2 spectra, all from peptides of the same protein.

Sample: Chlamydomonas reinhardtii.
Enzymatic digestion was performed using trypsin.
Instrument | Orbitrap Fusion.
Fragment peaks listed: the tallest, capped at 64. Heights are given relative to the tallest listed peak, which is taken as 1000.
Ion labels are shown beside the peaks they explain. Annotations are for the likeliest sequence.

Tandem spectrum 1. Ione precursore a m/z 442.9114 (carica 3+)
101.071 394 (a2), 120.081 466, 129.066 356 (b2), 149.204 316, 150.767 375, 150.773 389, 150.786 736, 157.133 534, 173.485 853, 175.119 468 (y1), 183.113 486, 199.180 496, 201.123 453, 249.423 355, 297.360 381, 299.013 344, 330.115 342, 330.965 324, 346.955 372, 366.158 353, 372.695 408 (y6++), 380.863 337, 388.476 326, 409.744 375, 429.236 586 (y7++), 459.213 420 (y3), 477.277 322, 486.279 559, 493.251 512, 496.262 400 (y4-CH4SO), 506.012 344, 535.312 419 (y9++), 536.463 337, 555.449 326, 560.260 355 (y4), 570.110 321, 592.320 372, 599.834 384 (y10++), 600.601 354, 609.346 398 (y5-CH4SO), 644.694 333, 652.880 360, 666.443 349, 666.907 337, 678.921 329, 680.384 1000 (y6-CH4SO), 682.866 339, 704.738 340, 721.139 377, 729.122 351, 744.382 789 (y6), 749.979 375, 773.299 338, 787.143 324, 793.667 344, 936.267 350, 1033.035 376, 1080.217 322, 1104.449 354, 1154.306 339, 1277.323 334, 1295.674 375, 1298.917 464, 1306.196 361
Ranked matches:
#1 GAEVLIALTHM[Oxidation]R [secure]

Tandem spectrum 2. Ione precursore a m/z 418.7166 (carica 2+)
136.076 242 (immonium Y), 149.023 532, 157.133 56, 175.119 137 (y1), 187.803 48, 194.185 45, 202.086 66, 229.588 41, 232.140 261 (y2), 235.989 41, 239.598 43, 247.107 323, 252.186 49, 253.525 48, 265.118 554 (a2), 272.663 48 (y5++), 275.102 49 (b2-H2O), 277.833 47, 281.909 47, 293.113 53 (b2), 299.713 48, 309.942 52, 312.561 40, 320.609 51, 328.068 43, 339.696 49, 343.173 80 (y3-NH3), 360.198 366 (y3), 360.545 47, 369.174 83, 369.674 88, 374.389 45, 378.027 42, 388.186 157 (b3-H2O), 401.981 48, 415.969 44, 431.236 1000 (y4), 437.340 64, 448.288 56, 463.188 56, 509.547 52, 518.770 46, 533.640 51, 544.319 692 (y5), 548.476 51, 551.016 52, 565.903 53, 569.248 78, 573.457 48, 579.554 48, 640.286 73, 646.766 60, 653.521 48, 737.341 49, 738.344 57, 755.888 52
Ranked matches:
#1 EYLAQGR [secure]

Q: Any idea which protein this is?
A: 5'-nucleotidase (CHLRE_03g180450v5, A0A2K3DXP6).

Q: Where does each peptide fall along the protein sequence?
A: GAEVLIALTHMR (252-263), EYLAQGR (511-517).

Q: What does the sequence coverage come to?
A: Coverage 3% (19/634 residues).